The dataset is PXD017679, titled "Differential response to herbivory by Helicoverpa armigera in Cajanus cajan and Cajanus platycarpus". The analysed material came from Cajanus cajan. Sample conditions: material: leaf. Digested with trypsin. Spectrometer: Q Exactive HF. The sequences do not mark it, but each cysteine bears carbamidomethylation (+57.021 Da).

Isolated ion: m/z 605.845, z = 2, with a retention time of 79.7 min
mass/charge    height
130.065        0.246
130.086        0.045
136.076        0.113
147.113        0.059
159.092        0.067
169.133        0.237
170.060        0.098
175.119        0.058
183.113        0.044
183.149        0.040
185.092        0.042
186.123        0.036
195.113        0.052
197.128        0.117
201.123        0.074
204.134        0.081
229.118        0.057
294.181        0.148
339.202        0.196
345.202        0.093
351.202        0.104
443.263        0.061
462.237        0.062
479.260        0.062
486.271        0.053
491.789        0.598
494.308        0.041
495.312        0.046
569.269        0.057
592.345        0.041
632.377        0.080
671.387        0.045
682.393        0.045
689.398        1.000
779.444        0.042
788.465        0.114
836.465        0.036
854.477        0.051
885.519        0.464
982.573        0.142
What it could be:
#1 IDPPVPLQFGK - almost certain, 99%
Molecular formula: C58H91N13O15 | Calculated monoisotopic mass: 1209.6758 Da | Matched intensity: 80% | Cleavages seen: 9 of 10 | Protein: Allene oxide synthase (KK1_031410, A0A151RWW6) | Location: 385-395 | Organism: Cajanus cajan | Measured neutral mass: 1209.675 Da | Order taken from the database: I1-D2
Interpreted peaks: 130.086 -> y1-NH3; 147.113 -> y1; 169.133 -> internal PV-CO; 186.123 -> y2-H2O; 195.113 -> internal PP; 197.128 -> internal PV; 201.123 -> a2; 204.134 -> y2; 229.118 -> b2; 294.181 -> internal PPV; 339.202 -> internal PLQ; 345.202 -> y6++; 351.202 -> y3; 443.263 -> y8++; 462.237 -> y4-NH3; 479.260 -> y4; 486.271 -> internal PLQF; 491.789 -> y9++; 592.345 -> y5; 632.377 -> internal PPVPLQ; 682.393 -> internal PVPLQF; 689.398 -> y6; 788.465 -> y7; 885.519 -> y8; 982.573 -> y9